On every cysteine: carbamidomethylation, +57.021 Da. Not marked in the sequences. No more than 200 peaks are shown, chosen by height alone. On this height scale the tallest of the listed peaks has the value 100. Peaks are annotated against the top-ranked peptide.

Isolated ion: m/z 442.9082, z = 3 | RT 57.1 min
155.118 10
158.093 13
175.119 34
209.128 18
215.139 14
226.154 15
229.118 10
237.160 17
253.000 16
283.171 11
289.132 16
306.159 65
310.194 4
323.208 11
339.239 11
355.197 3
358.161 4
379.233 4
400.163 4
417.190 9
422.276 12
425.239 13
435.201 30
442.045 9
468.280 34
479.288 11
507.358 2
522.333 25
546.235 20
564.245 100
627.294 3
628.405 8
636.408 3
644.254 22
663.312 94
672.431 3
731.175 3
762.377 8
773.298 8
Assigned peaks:
* 564.25 = y4
* 663.31 = y5
* 306.16 = y2
* 468.28 = b4
* 175.12 = y1
* 435.20 = y3
* 546.24 = y4-H2O
* 209.13 = b2-NH3
* 289.13 = y2-NH3
* 226.15 = b2
* 425.24 = int(EPVV)
* 158.09 = y1-NH3
* 283.17 = b5^2+
* 339.24 = b3
* 229.12 = int(VE)
* 417.19 = y3-H2O
* 762.38 = y6
* 358.16 = int(VEE)
Best match: [Delta:H(2)C(2)]-AKIEPVVEEMR, probability 85%; else anything else, probability 15%
Monoisotopic mass: 1325.7013 Da; Precursor mass error: +1.1 ppm; Intensity explained: 72%; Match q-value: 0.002; Neutral mass: 1325.703 Da; Residues the ladder does not order: A1-K2

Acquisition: The biological material was derived from Salmo salar. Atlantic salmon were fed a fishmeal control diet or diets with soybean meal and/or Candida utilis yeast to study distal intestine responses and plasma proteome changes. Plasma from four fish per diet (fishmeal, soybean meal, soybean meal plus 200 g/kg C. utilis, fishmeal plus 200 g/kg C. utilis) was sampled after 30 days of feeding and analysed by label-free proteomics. Sample details: material: blood plasma. Proteins were subjected to digestion with trypsin. Mass spectrometer used: Q Exactive.